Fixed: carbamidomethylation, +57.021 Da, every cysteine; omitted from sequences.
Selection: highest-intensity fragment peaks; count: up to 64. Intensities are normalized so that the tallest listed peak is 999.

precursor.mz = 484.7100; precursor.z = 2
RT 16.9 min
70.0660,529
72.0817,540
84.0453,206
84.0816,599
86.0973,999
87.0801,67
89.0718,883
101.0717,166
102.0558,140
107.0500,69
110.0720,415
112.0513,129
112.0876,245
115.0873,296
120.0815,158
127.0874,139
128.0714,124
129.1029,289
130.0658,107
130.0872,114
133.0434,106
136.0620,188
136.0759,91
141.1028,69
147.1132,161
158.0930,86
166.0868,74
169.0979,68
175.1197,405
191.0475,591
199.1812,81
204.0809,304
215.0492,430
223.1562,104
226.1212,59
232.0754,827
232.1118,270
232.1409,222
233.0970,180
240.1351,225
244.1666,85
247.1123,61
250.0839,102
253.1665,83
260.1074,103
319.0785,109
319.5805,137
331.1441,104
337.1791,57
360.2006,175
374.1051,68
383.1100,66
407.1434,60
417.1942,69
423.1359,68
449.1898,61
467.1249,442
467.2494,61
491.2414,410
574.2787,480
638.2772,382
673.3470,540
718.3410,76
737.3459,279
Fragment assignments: y1 (175.1197) | y2 (232.1409) | y3 (360.2006) | y4 (491.2414) | y5 (638.2772) | y6 (737.3459) | y7(2+) (449.1898) | b2 (232.0754) | b3 (331.1441) | y1-NH3 (158.0930) | y5-CH4SO (574.2787) | y6-CH4SO (673.3470) | y7-CH4SO(2+) (417.1942) | a2 (204.0809) | internal CVM(+15.99) (407.1434) | imm. V (72.0817) | imm. Q-NH3 (84.0453) | imm. Q (101.0717) | imm. R-NH3 (112.0876) | imm. C(cam) (133.0434)
First choice: ACVM(+15.99)MQGR 95%
PTMs: oxidation on M4; Monoisotopic mass: 967.4038 Da; Intensity explained: 38%; Backbone bonds with an ion: 7 of 7; Order taken from the database: none

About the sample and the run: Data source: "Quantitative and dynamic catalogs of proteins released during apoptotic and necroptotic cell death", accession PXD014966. Species of origin: Homo sapiens. Digest: trypsin. The data were collected using HCD fragmentation.